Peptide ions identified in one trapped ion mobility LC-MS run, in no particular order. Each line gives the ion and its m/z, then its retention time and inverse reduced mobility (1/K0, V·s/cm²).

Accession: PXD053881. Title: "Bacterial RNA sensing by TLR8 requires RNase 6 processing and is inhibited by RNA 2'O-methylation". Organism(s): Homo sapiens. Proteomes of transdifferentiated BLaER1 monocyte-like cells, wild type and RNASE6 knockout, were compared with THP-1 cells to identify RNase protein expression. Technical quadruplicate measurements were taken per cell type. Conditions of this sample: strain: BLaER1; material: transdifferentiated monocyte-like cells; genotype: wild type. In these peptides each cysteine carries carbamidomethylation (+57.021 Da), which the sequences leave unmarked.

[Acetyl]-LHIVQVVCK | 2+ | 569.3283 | 51.2 min | 0.901
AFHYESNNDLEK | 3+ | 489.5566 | 19.1 min | 0.767
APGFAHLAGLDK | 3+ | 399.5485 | 44.0 min | 0.737
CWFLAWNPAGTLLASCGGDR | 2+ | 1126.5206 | 91.5 min | 1.207
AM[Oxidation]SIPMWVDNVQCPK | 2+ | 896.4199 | 67.4 min | 1.150
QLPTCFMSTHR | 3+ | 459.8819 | 36.9 min | 0.769
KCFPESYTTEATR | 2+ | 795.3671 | 23.1 min | 1.013
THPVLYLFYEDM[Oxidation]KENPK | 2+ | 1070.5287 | 57.9 min | 1.305
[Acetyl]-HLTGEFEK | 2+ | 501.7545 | 23.8 min | 0.875
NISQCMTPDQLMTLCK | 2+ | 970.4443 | 70.2 min | 1.146
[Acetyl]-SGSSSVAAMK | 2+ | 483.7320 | 18.5 min | 0.846
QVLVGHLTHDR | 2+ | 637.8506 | 12.8 min | 0.963
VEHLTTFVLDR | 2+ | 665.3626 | 49.9 min | 0.960
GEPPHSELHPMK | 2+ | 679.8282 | 8.2 min | 0.955
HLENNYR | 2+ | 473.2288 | 3.0 min | 0.809
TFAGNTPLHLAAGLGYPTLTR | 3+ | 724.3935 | 76.3 min | 0.931
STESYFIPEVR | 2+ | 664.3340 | 59.7 min | 0.954
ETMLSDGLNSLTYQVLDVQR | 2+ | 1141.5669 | 88.2 min | 1.252
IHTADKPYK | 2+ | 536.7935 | 2.7 min | 0.865
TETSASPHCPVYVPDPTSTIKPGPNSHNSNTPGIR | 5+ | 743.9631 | 47.2 min | 1.004
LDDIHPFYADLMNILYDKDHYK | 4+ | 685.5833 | 86.7 min | 0.904
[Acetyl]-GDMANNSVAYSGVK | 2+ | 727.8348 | 43.6 min | 0.982